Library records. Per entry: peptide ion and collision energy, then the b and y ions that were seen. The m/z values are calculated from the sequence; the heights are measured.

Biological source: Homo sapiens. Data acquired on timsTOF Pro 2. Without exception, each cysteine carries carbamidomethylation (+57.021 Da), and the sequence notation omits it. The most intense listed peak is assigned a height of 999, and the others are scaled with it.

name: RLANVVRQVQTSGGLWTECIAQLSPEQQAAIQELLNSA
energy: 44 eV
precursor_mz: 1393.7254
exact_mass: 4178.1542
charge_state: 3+
mass_to_charge: [404.2140, 517.2980, 633.3755, 676.8915, 887.4833, 1135.0972, 1291.1870, 1511.7700, 1611.3279]
rel_int: [189, 522, 757, 492, 469, 787, 999, 310, 923]
ion: ["y4", "y5", "b11++", "b12++", "y8", "b20++", "b23++", "y14", "b29++"]

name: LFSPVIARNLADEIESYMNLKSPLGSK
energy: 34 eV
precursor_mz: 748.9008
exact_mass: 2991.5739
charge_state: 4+
mass_to_charge: [537.8024, 556.3348, 619.3341, 662.8501, 727.3714, 783.9135, 829.5142, 941.4667, 998.5782, 1025.5193, 1074.5975, 1111.6622, 1168.5994]
rel_int: [714, 341, 706, 999, 738, 809, 214, 848, 309, 166, 571, 745, 238]
ion: ["y10++", "b10++", "y11++", "y12++", "y13++", "y14++", "y8", "y17++", "b9", "b18++", "y10", "b10", "y21++"]

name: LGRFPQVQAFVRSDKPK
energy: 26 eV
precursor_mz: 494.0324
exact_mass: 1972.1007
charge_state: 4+
mass_to_charge: [244.1656, 327.2139, 350.2005, 372.2605, 399.7347, 463.7640, 474.2823, 488.7823, 524.3009, 574.3195, 588.3302, 622.3510, 637.8644, 699.3937, 700.4015, 701.8937, 730.4206, 798.4621, 801.4310, 829.4890, 976.5574, 1047.5946, 1175.6531]
rel_int: [316, 332, 651, 153, 396, 287, 150, 236, 498, 211, 999, 539, 635, 466, 335, 409, 204, 262, 440, 185, 223, 230, 80]
ion: ["y2", "b3", "b6++", "y3", "b7++", "b8++", "b4", "y8++", "y9++", "y5", "y10++", "b11++", "y11++", "b6", "b12++", "y12++", "y6", "b7", "b14++", "y7", "y8", "y9", "y10"]

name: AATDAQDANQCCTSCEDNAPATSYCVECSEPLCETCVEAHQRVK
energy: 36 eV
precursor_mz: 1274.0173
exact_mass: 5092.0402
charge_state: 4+
mass_to_charge: [744.3159, 928.4431, 971.9591, 986.4174, 1246.0453, 1407.5264, 1505.6617]
rel_int: [678, 999, 987, 123, 851, 678, 382]
ion: ["b8", "y15++", "y16++", "b10", "y20++", "b13", "y25++"]

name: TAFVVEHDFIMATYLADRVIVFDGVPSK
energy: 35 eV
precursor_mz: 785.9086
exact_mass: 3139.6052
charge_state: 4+
mass_to_charge: [234.1448, 331.1976, 419.2289, 487.2875, 518.2973, 523.7507, 580.2928, 602.3144, 608.8561, 645.8130, 647.3399, 666.3695, 681.3315, 701.8881, 749.3828, 758.4301, 784.3988, 839.9618, 848.4512, 890.4856, 899.4258, 926.0042, 961.5353, 991.5244, 1046.4941, 1090.5459, 1121.6007, 1147.0879, 1159.5782, 1179.1141, 1196.6221, 1247.6436, 1290.6188, 1356.1805, 1361.6559, 1462.7035]
rel_int: [279, 317, 152, 222, 125, 290, 349, 65, 352, 252, 249, 249, 314, 631, 295, 641, 206, 999, 230, 612, 127, 471, 173, 393, 184, 208, 198, 214, 233, 233, 249, 271, 24, 184, 116, 219]
ion: ["y2", "y3", "b4", "y5", "b5", "b9++", "b10++", "y6", "y11++", "b11++", "b6", "y12++", "b12++", "y13++", "y7", "y14++", "b7", "y15++", "y8", "y16++", "b8", "y17++", "y9", "y18++", "b9", "b19++", "y20++", "b20++", "b10", "y21++", "b21++", "y22++", "b11", "b24++", "b12", "b13"]

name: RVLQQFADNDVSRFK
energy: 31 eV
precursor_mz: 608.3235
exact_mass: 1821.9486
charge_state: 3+
mass_to_charge: [256.1768, 318.6950, 369.2609, 386.7269, 422.2454, 433.2299, 450.2823, 479.7589, 490.7434, 497.3195, 526.2620, 537.3143, 594.2938, 599.7962, 625.3781, 636.3828, 687.3441, 751.4097, 765.3946, 772.4464, 784.3968, 833.9310, 838.9288, 843.4835, 865.4526, 958.5105, 980.4796, 1051.5167, 1072.5535, 1187.5803, 1198.5851, 1326.6437]
rel_int: [262, 364, 468, 413, 328, 422, 157, 347, 318, 622, 410, 337, 279, 262, 629, 124, 999, 445, 298, 518, 220, 295, 511, 226, 426, 279, 29, 164, 69, 210, 187, 164]
ion: ["b2", "y5++", "b3", "b6++", "b7++", "y7++", "y3", "b8++", "y8++", "b4", "y9++", "y4", "b10++", "y10++", "b5", "y5", "b12++", "y6", "b13++", "b6", "y13++", "y14++", "b14++", "b7", "y7", "b8", "y8", "y9", "b9", "b10", "y10", "y11"]

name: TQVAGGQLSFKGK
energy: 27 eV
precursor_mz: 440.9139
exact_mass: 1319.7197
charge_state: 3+
mass_to_charge: [230.1135, 240.1525, 329.1819, 332.2292, 400.2191, 432.7505, 457.2405, 479.2976, 496.7798, 514.2620, 546.3140, 559.3036, 566.3297, 642.3206, 679.4138, 755.4046, 807.4723, 864.4938, 921.5153, 992.5524]
rel_int: [302, 437, 197, 588, 344, 554, 130, 579, 495, 374, 684, 306, 999, 252, 877, 147, 332, 235, 634, 386]
ion: ["b2", "y4++", "b3", "y3", "b4", "y8++", "b5", "y4", "y10++", "b6", "y11++", "b11++", "y5", "b7", "y6", "b8", "y7", "y8", "y9", "y10"]

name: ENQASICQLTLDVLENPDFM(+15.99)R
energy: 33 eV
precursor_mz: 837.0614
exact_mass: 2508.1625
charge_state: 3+
mass_to_charge: [568.7739, 626.2874, 682.8294, 1033.9979, 1258.6096, 1373.6366]
rel_int: [641, 539, 999, 572, 251, 507]
ion: ["y9++", "y10++", "y11++", "y17++", "b11", "b12"]

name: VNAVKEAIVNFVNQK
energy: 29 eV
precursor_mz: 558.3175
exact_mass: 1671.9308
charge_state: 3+
mass_to_charge: [275.1714, 285.1557, 389.2143, 481.2769, 488.2827, 635.3511, 641.3617, 645.3643, 694.8984, 699.8906, 712.3988, 730.4170, 749.3940, 787.4385, 825.4828, 848.4625, 924.5513, 1185.6626, 1289.7212]
rel_int: [810, 646, 586, 689, 594, 973, 629, 594, 973, 853, 861, 999, 577, 740, 947, 465, 474, 491, 310]
ion: ["y2", "b3", "y3", "y8++", "y4", "y5", "b6", "y11++", "y12++", "b13++", "b7", "y13++", "y6", "y14++", "b8", "y7", "b9", "b11", "y11"]

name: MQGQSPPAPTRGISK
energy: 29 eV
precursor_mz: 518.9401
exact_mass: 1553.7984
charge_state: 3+
mass_to_charge: [317.1278, 347.2289, 379.7296, 404.2504, 415.2481, 445.1864, 463.7745, 512.3009, 532.2184, 555.8170, 619.8462, 629.2712, 648.3569, 704.8537, 712.3862, 758.4519, 797.3610, 829.4890, 926.5418, 1023.5945, 1110.6266]
rel_int: [213, 102, 273, 51, 271, 130, 263, 999, 120, 258, 167, 179, 307, 297, 139, 279, 79, 117, 205, 105, 107]
ion: ["b3", "y3", "y7++", "y4", "y8++", "b4", "y9++", "y10++", "b5", "y11++", "y12++", "b6", "y13++", "b14++", "y14++", "y7", "b8", "y8", "y9", "y10", "y11"]

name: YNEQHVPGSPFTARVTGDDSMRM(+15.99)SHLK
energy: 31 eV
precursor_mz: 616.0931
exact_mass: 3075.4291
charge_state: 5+
mass_to_charge: [336.6404, 386.1747, 397.2558, 407.1561, 484.2878, 503.2520, 535.2147, 555.2542, 618.2790, 672.2736, 771.3420, 842.4155, 910.9407, 918.4648, 921.4501, 1012.4483, 1033.0013, 1076.5173, 1153.5544]
rel_int: [999, 597, 537, 731, 827, 992, 552, 731, 924, 805, 604, 485, 522, 589, 313, 872, 641, 164, 783]
ion: ["b5++", "b6++", "y3", "b3", "y4", "y8++", "b4", "b10++", "y10++", "b5", "b6", "b15++", "y16++", "y7", "b17++", "b9", "y18++", "y19++", "y21++"]

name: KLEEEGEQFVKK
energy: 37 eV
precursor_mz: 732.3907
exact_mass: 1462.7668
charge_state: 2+
mass_to_charge: [275.2078, 371.2289, 374.2762, 521.3446, 629.3141, 649.4032, 815.3781, 835.4672, 943.4367, 964.5098, 1090.5051, 1093.5524, 1189.5735, 1222.5950, 1317.6685, 1335.6791]
rel_int: [985, 999, 963, 699, 450, 614, 450, 792, 928, 457, 464, 621, 749, 243, 842, 457]
ion: ["y2", "b3", "y3", "y4", "b5", "y5", "b7", "y7", "b8", "y8", "b9", "y9", "b10", "y10", "b11", "y11"]

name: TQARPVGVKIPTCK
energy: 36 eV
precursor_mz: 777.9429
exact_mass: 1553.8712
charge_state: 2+
mass_to_charge: [408.1911, 505.2439, 653.3729, 746.4229, 809.4628, 937.5578, 1050.6418]
rel_int: [776, 525, 345, 65, 331, 999, 439]
ion: ["y3", "y4", "b6", "y6", "b8", "b9", "b10"]